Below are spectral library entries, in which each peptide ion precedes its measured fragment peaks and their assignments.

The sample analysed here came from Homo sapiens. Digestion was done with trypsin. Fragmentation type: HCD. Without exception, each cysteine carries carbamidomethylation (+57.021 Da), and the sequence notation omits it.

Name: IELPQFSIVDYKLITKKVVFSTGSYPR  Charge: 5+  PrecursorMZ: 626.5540
-----
• 115.087,65
• 120.081,566 "immonium F"
• 129.102,248
• 133.086,89
• 136.076,163 "immonium Y"
• 173.128,100 "internal SI-28"
• 175.119,66 "y1"
• 201.124,75 "internal SI"
• 215.139,666 "a2"
• 226.118,403 "internal PQ"
• 243.134,999 "b2"
• 272.172,246 "y2"
• 284.009,193
• 315.040,74
• 339.203,65 "internal LPQ"
• 356.218,232 "b3"
• 373.187,107 "internal PQF"
• 435.232,176 "y3"
• 471.988,132
• 496.990,159
• 507.970,187
• 522.267,253 "y4"
• 566.969,235
• 579.288,606 "y5"
• 581.330,263 "b5"
• 594.873,103
• 620.838,64 "y11(2+)"
• 663.050,167 "y17(3+)"
• 670.058,87
• 680.336,256 "y6"
• 685.383,166
• 685.632,136
• 689.884,126
• 690.139,115
• 694.137,367
• 694.388,440
• 694.638,494
• 701.383,83
• 701.728,110
• 722.412,115
• 722.647,125
• 723.166,100
• 728.401,90 "b6"
• 731.341,90
• 734.416,258 "y19(3+)"
• 761.446,64
• 767.367,297 "y7"
• 768.358,97
• 771.937,64
• 772.105,167 "y20(3+)"
• 787.407,117
• 791.951,93 "y14(2+)"
• 792.456,116 "y14(2+) 13C"
• 797.423,80 "b7-18"
• 801.125,202 "y21(3+)"
• 817.998,81
• 818.498,93
• 848.492,145 "y15(2+)"
• 850.142,199 "y22(3+)"
• 891.527,65
• 914.432,348 "y8"
• 1013.508,206 "y9"
• 1101.622,66
• 1112.573,141 "y10"
-----
Assignment confidence: 99%

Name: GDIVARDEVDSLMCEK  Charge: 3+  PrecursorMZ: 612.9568
-----
• 101.071,123
• 102.055,209 "immonium E"
• 104.053,131 "immonium M"
• 120.081,385
• 127.050,112
• 129.102,328 "y1-18"
• 130.065,160
• 130.086,175 "y1-17"
• 133.044,205 "immonium C(cam)"
• 133.061,620
• 136.076,317
• 143.118,67
• 147.113,423 "y1"
• 159.091,297
• 173.055,55 "b2"
• 173.128,205
• 185.164,154
• 197.128,68
• 199.107,152
• 201.123,182
• 213.086,148
• 215.103,55
• 215.137,53
• 227.102,377
• 233.130,102
• 240.096,63
• 240.133,55
• 244.092,117
• 258.144,142 "a3"
• 260.196,59
• 262.085,138
• 276.155,127 "y2"
• 286.138,276 "b3"
• 339.202,64
• 341.144,142
• 355.071,205
• 357.066,443
• 359.154,367
• 436.186,204 "y3"
• 508.744,57
• 551.735,65
• 567.226,407 "y4"
• 571.282,59
• 594.287,109
• 657.309,120
• 680.312,125 "y5"
• 686.309,185
• 717.820,143 "y12-18(2+)"
• 726.828,439 "y12(2+)"
• 756.372,160
• 760.394,136
• 767.350,410 "y6"
• 776.358,999 "y13(2+)"
• 785.371,155
• 798.364,55
• 813.394,102
• 832.894,211 "y14(2+)"
• 856.416,278 "b8"
• 857.408,126
• 875.430,117
• 882.372,347 "y7"
• 955.487,59 "b9"
• 1102.458,186
• 1116.511,59
-----
Assignment confidence: 90%